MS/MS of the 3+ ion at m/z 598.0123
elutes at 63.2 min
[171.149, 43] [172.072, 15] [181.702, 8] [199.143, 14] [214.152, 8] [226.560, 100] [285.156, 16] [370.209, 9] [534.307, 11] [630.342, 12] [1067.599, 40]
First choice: VVNGLLEPINLPEKEK - strong, 90%
Molecular formula: C81H138N20O25; Intensity explained: 58%; Cleavages seen: 4 of 15; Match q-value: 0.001; From protein: Maltose-binding periplasmic protein (Ferpe_0984, H9UC51); Position in protein: 89-104; Organism: Fervidobacterium pennivorans; Neutral mass: 1791.015 Da
Fragment assignments: 630.342: y5+ | 1067.599: y9+ | 534.307: y9++ | 199.143: b2+ | 370.209: b4+ | 171.149: a2+ | 172.072: int(NG) | 285.156: int(NGL)

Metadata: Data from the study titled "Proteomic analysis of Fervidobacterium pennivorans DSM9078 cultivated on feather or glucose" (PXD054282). The material is from Fervidobacterium pennivorans DSM 9078. Experimental condition: strain: DSM 9078; genome: CP003260. Digestion was done with trypsin. The measurements were made on Orbitrap Exploris 480.